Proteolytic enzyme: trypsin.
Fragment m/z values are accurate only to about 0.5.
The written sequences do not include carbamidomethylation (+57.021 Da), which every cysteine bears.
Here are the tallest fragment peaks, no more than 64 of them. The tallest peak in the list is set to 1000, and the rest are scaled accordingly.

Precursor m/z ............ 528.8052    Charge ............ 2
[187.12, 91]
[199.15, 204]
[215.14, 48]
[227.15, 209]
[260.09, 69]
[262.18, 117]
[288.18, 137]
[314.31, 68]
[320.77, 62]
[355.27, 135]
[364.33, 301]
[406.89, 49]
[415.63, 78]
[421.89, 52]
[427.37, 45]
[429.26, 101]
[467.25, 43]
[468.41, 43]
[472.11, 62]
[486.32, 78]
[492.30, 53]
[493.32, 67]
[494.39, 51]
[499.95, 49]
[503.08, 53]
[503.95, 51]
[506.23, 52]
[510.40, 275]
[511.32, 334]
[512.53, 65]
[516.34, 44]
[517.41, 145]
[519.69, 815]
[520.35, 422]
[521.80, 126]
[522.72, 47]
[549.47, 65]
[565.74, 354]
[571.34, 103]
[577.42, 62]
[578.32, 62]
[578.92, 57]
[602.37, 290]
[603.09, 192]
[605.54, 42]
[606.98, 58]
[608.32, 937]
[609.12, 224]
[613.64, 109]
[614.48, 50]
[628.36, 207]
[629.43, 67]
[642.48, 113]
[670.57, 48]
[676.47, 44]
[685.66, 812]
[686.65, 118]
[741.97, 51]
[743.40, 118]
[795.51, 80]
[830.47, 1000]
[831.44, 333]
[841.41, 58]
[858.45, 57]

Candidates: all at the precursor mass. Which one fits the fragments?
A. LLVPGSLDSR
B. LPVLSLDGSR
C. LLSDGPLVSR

C
The number of matched b and y ions is 7 for A, 4 for B and 12 for C.

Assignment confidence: very strong, 99%
Explained peaks: 199.15 [a2] | 227.15 [b2] | 262.18 [y2] | 314.31 [b3] | 429.26 [b4] | 486.32 [b5] | 519.69 [precursor-H2O^2+] | 571.34 [y5] | 628.36 [y6] | 629.43 [y6 13C] | 743.40 [y7] | 795.51 [b8] | 830.47 [y8] | 831.44 [y8 13C]